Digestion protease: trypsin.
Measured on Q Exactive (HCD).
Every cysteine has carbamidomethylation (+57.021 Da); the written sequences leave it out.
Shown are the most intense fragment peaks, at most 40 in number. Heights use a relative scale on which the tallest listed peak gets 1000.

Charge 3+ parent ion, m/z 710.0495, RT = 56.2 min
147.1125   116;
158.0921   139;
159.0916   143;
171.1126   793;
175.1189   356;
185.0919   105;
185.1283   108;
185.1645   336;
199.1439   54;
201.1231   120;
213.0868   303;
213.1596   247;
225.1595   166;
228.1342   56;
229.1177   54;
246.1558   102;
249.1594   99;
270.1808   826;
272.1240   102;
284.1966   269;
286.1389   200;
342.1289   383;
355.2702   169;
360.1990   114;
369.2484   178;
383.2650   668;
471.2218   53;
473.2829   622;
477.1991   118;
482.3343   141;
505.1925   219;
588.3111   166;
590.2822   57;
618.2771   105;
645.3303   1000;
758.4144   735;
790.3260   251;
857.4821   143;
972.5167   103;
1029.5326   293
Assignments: y1 +R 175.1189, y2 +A 246.1558, y3 +N 360.1990, y4 +L 473.2829, y5 +D 588.3111, y6 +G 645.3303, y7 +I 758.4144, y8 +V 857.4821, y9 +D 972.5167, y10 +G 1029.5326, b2 +VA 171.1126, b3 +V 270.1808, b4 +I 383.2650, b5 +V 482.3343, y1-NH3 158.0921, a4 355.2702, int. PD-CO 185.0919, int. VI-CO 185.1645, int. DL-CO 201.1231, int. PD 213.0868, int. VI 213.1596, int. LN 228.1342, int. DL 229.1177, int. GDV 272.1240, int. AVI 284.1966, int. LGD 286.1389, int. PDE 342.1289, int. PDEY 505.1925, int. PDEYL 618.2771
Leading candidate: VAVIVPDEYLGDVIGDLNAR
Match probability: 0.99
Calculated monoisotopic mass: 2127.1212 Da
Error: +2.6 ppm
Matched intensity: 87%
Backbone bonds with an ion: 14 of 19
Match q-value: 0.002
Protein: Elongation factor G (fusA, A0AAX1QNF3)